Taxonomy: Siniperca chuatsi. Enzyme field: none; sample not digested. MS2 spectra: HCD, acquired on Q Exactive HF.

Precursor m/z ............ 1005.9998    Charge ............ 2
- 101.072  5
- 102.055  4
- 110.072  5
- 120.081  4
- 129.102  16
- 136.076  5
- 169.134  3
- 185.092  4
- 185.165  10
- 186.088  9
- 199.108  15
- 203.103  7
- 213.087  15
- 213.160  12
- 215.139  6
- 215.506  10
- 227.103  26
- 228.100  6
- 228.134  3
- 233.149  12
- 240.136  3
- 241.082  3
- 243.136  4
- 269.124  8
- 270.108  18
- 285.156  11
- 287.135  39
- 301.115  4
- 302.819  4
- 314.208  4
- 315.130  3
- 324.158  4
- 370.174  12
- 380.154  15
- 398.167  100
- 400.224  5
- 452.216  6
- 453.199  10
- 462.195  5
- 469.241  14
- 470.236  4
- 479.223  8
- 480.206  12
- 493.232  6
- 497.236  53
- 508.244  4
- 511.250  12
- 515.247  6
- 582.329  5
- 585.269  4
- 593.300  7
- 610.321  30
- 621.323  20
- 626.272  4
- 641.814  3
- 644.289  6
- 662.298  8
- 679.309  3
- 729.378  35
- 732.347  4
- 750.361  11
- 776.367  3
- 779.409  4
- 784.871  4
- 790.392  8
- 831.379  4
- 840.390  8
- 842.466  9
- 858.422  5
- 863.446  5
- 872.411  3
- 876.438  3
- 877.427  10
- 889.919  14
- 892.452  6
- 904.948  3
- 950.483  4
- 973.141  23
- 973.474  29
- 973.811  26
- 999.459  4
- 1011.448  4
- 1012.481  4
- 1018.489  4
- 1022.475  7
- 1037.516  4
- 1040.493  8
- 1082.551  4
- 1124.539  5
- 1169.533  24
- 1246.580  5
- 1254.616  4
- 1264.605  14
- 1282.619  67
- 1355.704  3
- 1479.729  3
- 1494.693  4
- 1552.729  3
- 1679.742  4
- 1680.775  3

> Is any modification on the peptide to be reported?
No, none.

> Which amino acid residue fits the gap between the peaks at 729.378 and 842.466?
The separation is 113.088, consistent with leucine or isoleucine (L/I) at residue mass 113.084.

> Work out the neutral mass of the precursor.
2009.985 Da, from (m/z − 1.00728) × 2.

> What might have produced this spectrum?
ASSSSLEKSYELPDGQVIT
Probability: 0.99
Other candidates: none

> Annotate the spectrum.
{"Imm-Q": 101.072, "y1-18": 102.055, "Imm-Y": 136.076, "y2-18": 215.139, "b3-18": 228.100, "y2": 233.149, "int(PDG)": 270.108, "int(GQV)": 285.156, "int(DGQ)": 301.115, "y3-18": 314.208, "b4-18": 315.130, "int(PDGQ)": 398.167, "int(SYEL)": 493.232, "int(PDGQV)": 497.236, "b6-18": 515.247, "b11(2+)": 585.269, "int(PDGQVI)": 610.321, "b12(2+)": 641.814, "b7-18": 644.289, "b7": 662.298, "y7": 729.378, "b15(2+)": 776.367, "b8": 790.392, "b16-18(2+)": 831.379, "b16(2+)": 840.390, "y8": 842.466, "b9": 877.427, "b17(2+)": 889.919, "b10-18": 1022.475, "b10": 1040.493, "b11": 1169.533, "a12": 1254.616, "b12-18": 1264.605, "b12": 1282.619, "b14": 1494.693}

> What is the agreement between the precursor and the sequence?
The theoretical m/z is 1005.9969, which gives an error of +2.8 ppm.

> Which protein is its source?
Skeletal muscle alpha-actin (Q6TKP3), residues 233 to 251; it is shared, with other genes numbering 2.

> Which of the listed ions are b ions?
b7, b8, b9, b10, b11, b12, b14, b15, b16 and b17.